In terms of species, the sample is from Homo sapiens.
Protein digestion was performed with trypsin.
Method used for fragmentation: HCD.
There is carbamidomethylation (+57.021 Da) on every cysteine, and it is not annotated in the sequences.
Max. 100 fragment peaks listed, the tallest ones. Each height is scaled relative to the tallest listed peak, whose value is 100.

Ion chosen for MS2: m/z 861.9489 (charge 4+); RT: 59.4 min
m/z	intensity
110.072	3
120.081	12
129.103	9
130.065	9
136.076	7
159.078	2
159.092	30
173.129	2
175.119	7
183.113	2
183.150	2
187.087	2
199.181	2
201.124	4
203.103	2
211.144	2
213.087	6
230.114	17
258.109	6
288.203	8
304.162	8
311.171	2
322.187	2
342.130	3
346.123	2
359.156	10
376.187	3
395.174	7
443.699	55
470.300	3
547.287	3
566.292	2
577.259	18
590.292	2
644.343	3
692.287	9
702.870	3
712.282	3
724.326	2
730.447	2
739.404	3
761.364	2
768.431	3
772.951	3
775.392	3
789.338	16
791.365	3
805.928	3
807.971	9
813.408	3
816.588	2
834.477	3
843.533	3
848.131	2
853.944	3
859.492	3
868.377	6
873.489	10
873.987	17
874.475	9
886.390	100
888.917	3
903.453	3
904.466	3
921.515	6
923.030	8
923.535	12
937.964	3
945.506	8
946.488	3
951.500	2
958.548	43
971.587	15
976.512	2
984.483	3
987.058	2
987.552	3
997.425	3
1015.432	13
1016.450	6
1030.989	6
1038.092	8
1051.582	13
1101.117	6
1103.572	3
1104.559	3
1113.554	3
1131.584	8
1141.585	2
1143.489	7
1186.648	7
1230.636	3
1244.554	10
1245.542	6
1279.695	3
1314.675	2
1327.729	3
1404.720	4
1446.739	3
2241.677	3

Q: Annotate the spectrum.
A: 175.119: y1+, 304.162: y2+, 577.259: y5+, 692.287: y6+, 789.338: y7+, 395.174: y7++, 886.390: y8+, 443.699: y8++, 1015.432: y9+, 1143.489: y10+, 1244.554: y11+, 470.300: b4+, 730.447: b6+, 843.533: b7+, 971.587: b8+, 807.971: b14++, 873.489: b15++, 923.030: b16++, 958.548: b17++, 1051.582: b18++, 1101.117: b19++, 868.377: y8-H2O+, 997.425: y9-H2O+, 173.129: int(VT-CO), 183.113: int(VT-H2O), 201.124: int(VT), 213.087: int(PD), 230.114: int(TQ), 258.109: int(QE), 359.156: int(TQE), 376.187: int(LDF), 110.072: immonium H, 120.081: immonium F, 159.092: immonium W, 873.987: b15++ M+1, 923.535: b16++ M+1

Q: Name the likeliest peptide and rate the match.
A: KLLDFLLQPPHLQAMVAWVTQEPPDSGEER
Chance of being right: 0.99

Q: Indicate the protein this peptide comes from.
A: Serine/threonine-protein phosphatase 6 regulatory subunit 1 (PPP6R1, Q9UPN7), residues 43 to 72.

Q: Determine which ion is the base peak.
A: Peak at m/z 886.390, assigned y8+: the last 8 residues (PPDSGEER), charge 1+.

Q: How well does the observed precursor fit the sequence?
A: Theory gives m/z 861.9460; the error is then +3.4 ppm.

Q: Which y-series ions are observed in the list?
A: y1, y2, y5, y6, y7, y8, y9, y10 and y11.